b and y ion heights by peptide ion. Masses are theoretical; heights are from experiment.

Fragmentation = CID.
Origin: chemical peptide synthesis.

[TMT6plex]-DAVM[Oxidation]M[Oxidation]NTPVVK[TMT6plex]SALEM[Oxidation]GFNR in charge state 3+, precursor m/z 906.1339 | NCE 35
345.197=67 [b1];515.303=33 [b3];640.287=33 [y5];838.959=33 [b11^2];846.969=100 [y13^2];
974.536=33 [b14^2];1039.057=67 [b15^2];1040.483=33 [y9];1186.602=33 [y19^2];1271.641=33 [b19^2]

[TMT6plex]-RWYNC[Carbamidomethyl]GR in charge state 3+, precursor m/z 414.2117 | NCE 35
175.119=46 [y1];193.639=15 [b1^2];196.589=2 [y3^2];232.140=15 [y2];253.611=10 [y4^2];
286.679=12 [b2^2];335.142=15 [y5^2];368.211=32 [b3^2];386.271=59 [b1];392.171=100 [y3];
425.232=27 [b4^2];428.182=7 [y6^2];505.247=15 [b5^2];506.214=76 [y4];533.758=56 [b6^2];
572.351=12 [b2];669.277=12 [y5];855.357=7 [y6]

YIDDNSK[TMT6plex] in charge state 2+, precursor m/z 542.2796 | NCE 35
277.155=26 [b2];376.276=32 [y1];392.182=11 [b3];404.206=11 [y5^2];460.748=16 [y6^2];
463.308=32 [y2];507.209=16 [b4];577.351=21 [y3];621.251=11 [b5];692.378=21 [y4];
708.284=5 [b6];807.405=100 [y5]

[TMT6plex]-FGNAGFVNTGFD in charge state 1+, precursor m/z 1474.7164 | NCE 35
434.260=3 [b2];548.303=31 [b3];553.225=1 [y5];619.340=31 [b4];652.294=1 [y6];
676.362=40 [b5];823.430=100 [b6];922.498=91 [b7];927.421=1 [y9];1036.541=91 [b8];
1098.485=4 [y11];1137.589=45 [b9];1194.610=44 [b10];1341.679=91 [b11]

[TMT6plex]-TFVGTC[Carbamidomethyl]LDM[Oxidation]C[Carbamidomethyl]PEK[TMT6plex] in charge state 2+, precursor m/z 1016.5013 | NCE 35
331.218=9 [b1];376.276=21 [y1];478.286=23 [b2];505.318=1 [y2];577.355=33 [b3];
602.371=38 [y3];634.376=10 [b4];728.328=2 [y10^2];735.424=13 [b5];762.402=19 [y4];
851.396=3 [y12^2];895.455=15 [b6];909.437=54 [y5];1008.539=3 [b7];1024.464=3 [y6];
1123.566=100 [b8];1137.548=5 [y7];1270.601=6 [b9];1297.579=10 [y8];1398.626=5 [y9];
1430.632=12 [b10];1455.648=25 [y10];1554.716=9 [y11];1656.727=11 [b12];1701.785=6 [y12]

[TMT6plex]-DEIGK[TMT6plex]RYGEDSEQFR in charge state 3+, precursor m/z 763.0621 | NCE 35
345.197=12 [b1];450.246=12 [y3];474.240=9 [b2];565.741=1 [y9^2];579.289=12 [y4];
587.324=3 [b3];644.345=7 [b4];660.887=1 [b7^2];666.321=59 [y5];689.398=3 [b8^2];
781.348=9 [y6];811.433=100 [b10^2];822.421=1 [y11^2];850.931=5 [y12^2];854.949=2 [b11^2];
907.473=16 [y13^2];910.390=7 [y7];919.470=19 [b12^2];967.412=3 [y8];971.995=22 [y14^2];
983.500=7 [b13^2];1001.603=2 [b5];1057.034=16 [b14^2];1130.475=4 [y9]

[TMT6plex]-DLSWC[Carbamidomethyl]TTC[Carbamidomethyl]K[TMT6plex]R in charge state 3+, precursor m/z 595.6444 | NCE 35
175.119=5 [y1];266.692=4 [y2^2];345.197=33 [b1];346.707=7 [y3^2];397.231=6 [y4^2];
447.755=11 [y5^2];458.281=17 [b2];527.770=13 [y6^2];532.377=4 [y2];545.313=40 [b3];
620.810=11 [y7^2];664.326=33 [y8^2];692.407=3 [y3];720.868=100 [y9^2];731.393=21 [b4];
793.455=14 [y4];805.907=45 [b9^2];891.423=10 [b5];894.503=4 [y5];992.471=5 [b6];
1054.533=2 [y6];1093.519=2 [b7]

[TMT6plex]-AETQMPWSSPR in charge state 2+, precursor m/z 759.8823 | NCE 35
272.172=7 [y2];301.207=19 [b1];359.204=6 [y3];430.250=41 [b2];446.236=8 [y4];
531.298=20 [b3];545.261=1 [y9^2];609.782=3 [y10^2];632.315=13 [y5];659.356=79 [b4];
729.368=86 [y6];790.397=100 [b5];860.408=33 [y7];887.449=10 [b6];988.467=24 [y8];
1073.529=20 [b7];1089.515=59 [y9];1160.561=16 [b8];1218.557=31 [y10];1247.593=14 [b9];
1344.646=6 [b10]

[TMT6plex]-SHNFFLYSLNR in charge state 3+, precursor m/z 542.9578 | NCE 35
175.119=1 [y1];227.634=2 [b2^2];284.656=61 [b3^2];289.162=5 [y2];317.202=1 [b1];
326.674=2 [y5^2];358.190=100 [b4^2];383.216=1 [y6^2];402.246=11 [y3];431.724=82 [b5^2];
454.261=20 [b2];456.751=4 [y7^2];488.266=86 [b6^2];489.278=49 [y4];530.285=1 [y8^2];
568.304=9 [b3];569.798=13 [b7^2];587.306=1 [y9^2];613.314=7 [b8^2];652.341=98 [y5];
715.372=9 [b4];726.877=2 [b10^2];765.425=53 [y6];862.441=5 [b5];912.494=40 [y7];
975.525=3 [b6];1059.562=3 [y8]

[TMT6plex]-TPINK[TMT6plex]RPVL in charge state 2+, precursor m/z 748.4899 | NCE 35
231.170=3 [y2];328.223=2 [y3];331.218=37 [b1];478.316=3 [y6^2];484.324=5 [y4];
506.831=3 [b5^2];534.858=2 [y7^2];541.355=8 [b3];583.385=64 [y8^2];584.882=64 [b6^2];
633.408=5 [b7^2];655.398=5 [b4];682.943=80 [b8^2];841.582=7 [y5];955.625=8 [y6];
1012.656=5 [b5];1068.709=3 [y7];1165.762=100 [y8];1168.757=2 [b6];1265.809=7 [b7]

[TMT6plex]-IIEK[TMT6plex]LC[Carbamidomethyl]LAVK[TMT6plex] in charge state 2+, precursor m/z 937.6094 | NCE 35
343.254=10 [b1];376.276=76 [y1];410.252=2 [y5^2];456.338=12 [b2];466.794=2 [y6^2];
475.344=58 [y2];528.365=10 [b5^2];546.381=52 [y3];585.381=32 [b3];608.380=22 [b6^2];
645.423=44 [y7^2];659.465=62 [y4];664.922=22 [b7^2];700.441=44 [b8^2];709.944=38 [y8^2];
749.975=74 [b9^2];766.486=66 [y9^2];819.496=50 [y5];932.580=8 [y6];942.639=12 [b4];
1055.723=42 [b5];1215.754=30 [b6];1289.838=42 [y7];1328.838=48 [b7];1399.875=76 [b8];
1418.880=16 [y8];1498.943=100 [b9];1531.965=40 [y9]